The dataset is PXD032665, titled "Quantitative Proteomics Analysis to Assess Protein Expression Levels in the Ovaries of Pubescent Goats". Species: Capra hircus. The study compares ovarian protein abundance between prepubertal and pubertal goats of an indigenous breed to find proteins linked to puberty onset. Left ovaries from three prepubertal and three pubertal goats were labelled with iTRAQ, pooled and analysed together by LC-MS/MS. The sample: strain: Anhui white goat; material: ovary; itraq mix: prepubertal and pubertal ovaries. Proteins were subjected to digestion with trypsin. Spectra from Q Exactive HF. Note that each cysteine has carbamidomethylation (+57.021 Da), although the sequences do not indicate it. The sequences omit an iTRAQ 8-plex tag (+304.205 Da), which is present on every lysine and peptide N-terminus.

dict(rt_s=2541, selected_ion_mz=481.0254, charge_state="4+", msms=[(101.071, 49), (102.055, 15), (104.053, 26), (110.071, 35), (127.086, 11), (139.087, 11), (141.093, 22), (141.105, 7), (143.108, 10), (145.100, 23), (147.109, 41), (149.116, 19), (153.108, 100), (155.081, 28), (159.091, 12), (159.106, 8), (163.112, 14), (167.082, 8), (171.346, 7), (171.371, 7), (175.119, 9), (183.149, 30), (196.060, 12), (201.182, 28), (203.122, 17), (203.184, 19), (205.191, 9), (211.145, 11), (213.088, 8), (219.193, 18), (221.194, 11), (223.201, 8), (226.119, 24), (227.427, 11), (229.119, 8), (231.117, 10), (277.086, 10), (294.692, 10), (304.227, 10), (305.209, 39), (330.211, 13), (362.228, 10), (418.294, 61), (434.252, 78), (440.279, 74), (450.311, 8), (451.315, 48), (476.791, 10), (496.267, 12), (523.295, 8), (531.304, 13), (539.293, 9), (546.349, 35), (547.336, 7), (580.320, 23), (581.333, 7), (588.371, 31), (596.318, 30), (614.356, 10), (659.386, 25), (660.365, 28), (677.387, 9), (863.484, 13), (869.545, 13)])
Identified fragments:
418.294 → b1
101.071 → Imm-Q
451.315 → y1
305.209 → cleaved tag
546.349 → b2
110.071 → Imm-H
588.371 → y2
660.365 → b3-NH3
104.053 → Imm-M
659.386 → b3-H2O
102.055 → Imm-E
869.545 → y5
330.211 → y3 2+
294.692 → y2 2+
677.387 → b3
Top hit: LQMVEM[Oxidation]PLAHK
Reliability: very likely, 95%
Other candidates: LQM[Oxidation]VEMPLAHK [long shot, 5%]
Same sequence; the site is what is uncertain.
Modified residues: oxidation on M6 | Mass error: -3.2 ppm | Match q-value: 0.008 | Precursor neutral mass: 1920.072 Da